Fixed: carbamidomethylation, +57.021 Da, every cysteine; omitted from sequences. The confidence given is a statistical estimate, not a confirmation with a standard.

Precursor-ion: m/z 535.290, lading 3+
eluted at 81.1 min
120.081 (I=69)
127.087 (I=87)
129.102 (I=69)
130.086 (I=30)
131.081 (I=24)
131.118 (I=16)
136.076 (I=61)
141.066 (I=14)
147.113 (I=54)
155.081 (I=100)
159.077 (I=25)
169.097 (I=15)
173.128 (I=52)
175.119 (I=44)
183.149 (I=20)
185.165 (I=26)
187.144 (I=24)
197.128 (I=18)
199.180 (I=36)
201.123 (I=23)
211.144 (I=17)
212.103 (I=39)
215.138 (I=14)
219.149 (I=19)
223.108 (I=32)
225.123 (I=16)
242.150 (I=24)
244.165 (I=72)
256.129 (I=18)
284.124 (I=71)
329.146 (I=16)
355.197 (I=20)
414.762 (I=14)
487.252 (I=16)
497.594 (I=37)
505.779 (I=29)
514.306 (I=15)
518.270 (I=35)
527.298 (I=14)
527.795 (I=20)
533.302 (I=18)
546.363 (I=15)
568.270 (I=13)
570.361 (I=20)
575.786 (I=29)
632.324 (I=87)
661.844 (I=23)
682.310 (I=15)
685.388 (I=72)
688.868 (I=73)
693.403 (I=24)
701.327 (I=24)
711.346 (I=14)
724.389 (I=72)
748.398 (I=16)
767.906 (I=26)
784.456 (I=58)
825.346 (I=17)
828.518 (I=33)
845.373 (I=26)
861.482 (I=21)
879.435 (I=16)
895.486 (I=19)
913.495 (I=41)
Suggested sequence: LPAAGVGDMVM(ox)ATVKK
Confidence in the match: 0.85
Could also be: LPAAGVGDM(ox)VMATVKK, 0.05
The site of the modification is ambiguous.
Modifications: oxidation on M11
Chemical formula: C69H122N18O21S2
Calculated monoisotopic mass: 1602.8473 Da
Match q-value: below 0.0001
From protein: Large ribosomal subunit protein uL14 (RPL23, P62829)
Location: 52-67
Organism: Homo sapiens
Neutral mass: 1602.848 Da
Residues whose order the peaks leave open: A4-V10, A12-K15
Fragment annotation, taking the likeliest candidate:
120.081 (I=69) "?"
127.087 (I=87) "?"
129.102 (I=69) "y1-H2O"
130.086 (I=30) "y1-NH3"
131.081 (I=24) "?"
131.118 (I=16) "?"
136.076 (I=61) "?"
141.066 (I=14) "?"
147.113 (I=54) "y1"
155.081 (I=100) "?"
159.077 (I=25) "?"
169.097 (I=15) "?"
173.128 (I=52) "?"
175.119 (I=44) "?"
183.149 (I=20) "a2"
185.165 (I=26) "?"
187.144 (I=24) "?"
197.128 (I=18) "?"
199.180 (I=36) "?"
201.123 (I=23) "?"
211.144 (I=17) "b2"
212.103 (I=39) "?"
215.138 (I=14) "?"
219.149 (I=19) "?"
223.108 (I=32) "?"
225.123 (I=16) "?"
242.150 (I=24) "?"
244.165 (I=72) "?"
256.129 (I=18) "?"
284.124 (I=71) "?"
329.146 (I=16) "?"
355.197 (I=20) "?"
414.762 (I=14) "?"
487.252 (I=16) "?"
497.594 (I=37) "y15 3+"
505.779 (I=29) "?"
514.306 (I=15) "?"
518.270 (I=35) "?"
527.298 (I=14) "?"
527.795 (I=20) "?"
533.302 (I=18) "?"
546.363 (I=15) "y5"
568.270 (I=13) "?"
570.361 (I=20) "?"
575.786 (I=29) "?"
632.324 (I=87) "?"
661.844 (I=23) "y13 2+"
682.310 (I=15) "?"
685.388 (I=72) "?"
688.868 (I=73) "?"
693.403 (I=24) "y6"
701.327 (I=24) "?"
711.346 (I=14) "?"
724.389 (I=72) "?"
748.398 (I=16) "?"
767.906 (I=26) "?"
784.456 (I=58) "?"
825.346 (I=17) "?"
828.518 (I=33) "?"
845.373 (I=26) "?"
861.482 (I=21) "?"
879.435 (I=16) "?"
895.486 (I=19) "?"
913.495 (I=41) "?"

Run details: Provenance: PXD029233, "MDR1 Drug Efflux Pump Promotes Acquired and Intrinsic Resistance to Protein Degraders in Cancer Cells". The sample originates from Homo sapiens. Conditions of this sample: strain: SUM159; material: cancer cells; resistance: MZ1-resistant; extract: total proteome. Protease: trypsin. MS/MS fragmentation: HCD.